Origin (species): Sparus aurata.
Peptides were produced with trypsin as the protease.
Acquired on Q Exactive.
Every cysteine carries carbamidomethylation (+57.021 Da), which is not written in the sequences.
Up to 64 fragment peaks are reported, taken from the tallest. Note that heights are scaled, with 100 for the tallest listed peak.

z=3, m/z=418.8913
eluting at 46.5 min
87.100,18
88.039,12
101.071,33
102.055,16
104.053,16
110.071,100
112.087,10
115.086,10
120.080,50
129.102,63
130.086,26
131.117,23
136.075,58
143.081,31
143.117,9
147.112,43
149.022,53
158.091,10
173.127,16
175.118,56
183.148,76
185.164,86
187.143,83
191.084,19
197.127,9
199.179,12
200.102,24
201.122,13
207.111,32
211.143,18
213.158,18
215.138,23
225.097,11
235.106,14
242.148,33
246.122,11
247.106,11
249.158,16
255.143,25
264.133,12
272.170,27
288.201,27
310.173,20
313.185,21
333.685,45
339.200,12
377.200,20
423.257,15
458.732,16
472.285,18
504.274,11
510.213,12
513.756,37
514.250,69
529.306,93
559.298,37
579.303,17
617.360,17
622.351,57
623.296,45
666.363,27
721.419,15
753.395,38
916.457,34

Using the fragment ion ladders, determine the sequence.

Since the precursor at m/z 418.8913 has charge 3+, its neutral mass is 1253.652 Da.

y series, read from the C-terminus, beginning at water plus a proton (19.018):
y1 175.118: +156.100 = R
y2 272.170: +97.052 = P
y4 472.285: +200.115 = possibly L/I + S, or T + V (order not shown)
y5 529.306: +57.021 = G
y6 666.363: +137.057 = H
y7 753.395: +87.032 = S
y8 916.457: +163.062 = Y
Step from the last y ion to MH+: 338.20 = an unread stretch

For the b series, read from the N-terminus and start from a proton (1.007):
b2 211.143: +210.136 = possibly L/I + P (order not shown)
b3 339.200: +128.057 = Q

These singly charged ions give only part of the sequence: (210.136 Da)QYSHG(200.115 Da)PR.

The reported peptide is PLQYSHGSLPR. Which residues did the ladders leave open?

210.136: PL, 210.137 by calculation
200.115: SL, 200.116 by calculation
Total: 1253.652 Da calculated, 1253.652 Da from the precursor.

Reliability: 0.99
Peak labels:
ion	m/z
Imm-Q	101.071
Imm-H	110.071
Imm-R-NH3	112.087
Imm-Y	136.075
y1-NH3	158.091
internal SL-CO	173.127
y1	175.118
a2	183.148
internal SL	201.122
b2	211.143
internal SH	225.097
internal LQ	242.148
y2-NH3	255.143
y2	272.170
y6^2	333.685
b3	339.200
y7^2	377.200
y8^2	458.732
y4	472.285
y9-H2O^2	513.756
y9-NH3^2	514.250
y5	529.306
y10^2	579.303
y6	666.363
y7	753.395
y8	916.457